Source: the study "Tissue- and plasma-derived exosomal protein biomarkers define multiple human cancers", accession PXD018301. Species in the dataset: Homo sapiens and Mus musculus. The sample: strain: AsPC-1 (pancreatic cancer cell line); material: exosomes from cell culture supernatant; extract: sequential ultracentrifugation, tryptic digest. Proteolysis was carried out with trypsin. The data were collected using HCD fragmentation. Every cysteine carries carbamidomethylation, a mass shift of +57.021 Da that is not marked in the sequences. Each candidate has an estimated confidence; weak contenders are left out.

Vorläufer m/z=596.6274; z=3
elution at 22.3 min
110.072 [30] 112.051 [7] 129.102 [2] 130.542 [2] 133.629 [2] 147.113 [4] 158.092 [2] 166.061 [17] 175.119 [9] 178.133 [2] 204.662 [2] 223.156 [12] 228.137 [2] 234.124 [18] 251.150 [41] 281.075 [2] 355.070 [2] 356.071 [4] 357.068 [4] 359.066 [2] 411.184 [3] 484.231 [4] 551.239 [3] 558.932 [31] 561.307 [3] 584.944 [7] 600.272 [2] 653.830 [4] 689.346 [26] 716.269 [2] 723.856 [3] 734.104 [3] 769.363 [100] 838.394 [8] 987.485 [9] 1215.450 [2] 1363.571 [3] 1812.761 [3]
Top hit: LHCAYRPQSSGQVER
ID confidence: 0.90
Modifications: only the fixed ones
Mass error: +4.0 ppm
Share of listed intensity explained: 71%
Bonds covered: 6 of 14
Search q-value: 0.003
Peaks accounted for: [(110.072, "H immonium"), (158.092, "y1-NH3"), (175.119, "y1"), (223.156, "a2"), (251.150, "b2"), (411.184, "b3"), (551.239, "CAYR internal"), (558.932, "y14+++"), (653.830, "y11++"), (689.346, "y12++"), (769.363, "y13++"), (987.485, "y9")]